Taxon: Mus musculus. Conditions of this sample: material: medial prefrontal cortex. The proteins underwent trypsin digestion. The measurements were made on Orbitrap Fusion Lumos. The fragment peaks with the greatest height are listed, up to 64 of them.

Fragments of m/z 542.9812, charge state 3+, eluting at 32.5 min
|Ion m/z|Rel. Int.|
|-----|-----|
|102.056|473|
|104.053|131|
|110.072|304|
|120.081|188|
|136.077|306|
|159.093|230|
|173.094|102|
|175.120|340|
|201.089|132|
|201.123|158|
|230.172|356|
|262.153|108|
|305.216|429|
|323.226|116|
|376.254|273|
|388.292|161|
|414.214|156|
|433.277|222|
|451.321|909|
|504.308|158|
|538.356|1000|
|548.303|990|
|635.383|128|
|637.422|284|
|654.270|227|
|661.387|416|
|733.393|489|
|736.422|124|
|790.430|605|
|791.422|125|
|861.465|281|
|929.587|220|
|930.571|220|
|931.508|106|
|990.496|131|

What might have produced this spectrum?
[TMTpro]-QDLEAEVSK[TMTpro]
P(correct): 0.99

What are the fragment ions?
Imm-E 102.06
EA-CO internal 173.09
EA internal 201.09
whole tag 305.22
b1 433.28
y1 451.32
y2 538.36
b2 548.30
y3 637.42
b3 661.39
b4 790.43
b5 861.47
b6 990.50

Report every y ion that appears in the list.
y1, y2 and y3.

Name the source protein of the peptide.
Protein diaphanous homolog 1 (Diaph1, O08808), residues 526 to 534.

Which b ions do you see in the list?
b1, b2, b3, b4, b5 and b6.